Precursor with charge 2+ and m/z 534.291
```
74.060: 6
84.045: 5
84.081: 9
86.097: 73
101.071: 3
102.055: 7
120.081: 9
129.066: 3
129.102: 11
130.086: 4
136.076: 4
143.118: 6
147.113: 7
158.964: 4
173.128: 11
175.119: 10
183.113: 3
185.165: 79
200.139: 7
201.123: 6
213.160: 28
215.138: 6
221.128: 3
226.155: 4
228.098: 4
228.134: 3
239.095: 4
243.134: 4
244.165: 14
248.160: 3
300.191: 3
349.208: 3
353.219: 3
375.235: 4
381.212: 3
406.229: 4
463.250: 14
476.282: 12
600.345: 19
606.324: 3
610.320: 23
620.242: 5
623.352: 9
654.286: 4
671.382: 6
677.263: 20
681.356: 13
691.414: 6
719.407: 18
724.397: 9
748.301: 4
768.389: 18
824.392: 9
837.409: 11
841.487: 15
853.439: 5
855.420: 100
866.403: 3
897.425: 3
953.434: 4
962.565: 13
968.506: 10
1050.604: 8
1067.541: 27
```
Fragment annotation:
| m/z | ion |
|---|---|
| 147.113 | y1 |
| 248.160 | y2 |
| 349.208 | y3 |
| 406.229 | y4 |
| 463.250 | y5 |
| 610.320 | y6 |
| 681.356 | y7 |
| 768.389 | y8 |
| 855.420 | y9 |
| 968.506 | y10 |
| 213.160 | b2 |
| 300.191 | b3 |
| 129.102 | y1-18 |
| 130.086 | y1-17 |
| 837.409 | y9-18 |
| 185.165 | a2 |
| 173.128 | internal LS-28 |
| 183.113 | internal LS-18 |
| 201.123 | internal LS |
| 74.060 | imm. T |
| 84.081 | imm. K-17 |
| 86.097 | imm. L/I |
| 120.081 | imm. F |
Rank 1: VLSSAFGGTTK
Conf.: very strong
Elemental formula: C47H78N12O16 | Calculated monoisotopic mass: 1066.5659 Da | Explained intensity: 60% | Cleavages seen: 10 of 10 | Precursor neutral mass: 1066.567 Da | Peptide ends: one end was not made by the enzyme | Residues whose order the peaks leave open: none

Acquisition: Biological source: Nitrososphaera viennensis EN76. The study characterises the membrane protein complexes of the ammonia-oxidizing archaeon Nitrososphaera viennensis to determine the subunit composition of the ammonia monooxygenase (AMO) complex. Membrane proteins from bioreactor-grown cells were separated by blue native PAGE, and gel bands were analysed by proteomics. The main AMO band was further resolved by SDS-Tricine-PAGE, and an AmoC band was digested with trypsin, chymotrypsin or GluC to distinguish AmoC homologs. Sample conditions: strain: EN76; material: membrane fraction; medium: freshwater medium with ammonium chloride and pyruvate; setting: continuous bioreactor culture; extract: n-dodecyl-beta-D-maltoside solubilised membrane proteins, gel bands. Protein cleavage by trypsin. Instrument | Q Exactive HF. These are deconvoluted peaks, so an ion of higher charge, the precursor included, can appear at its 1+ m/z.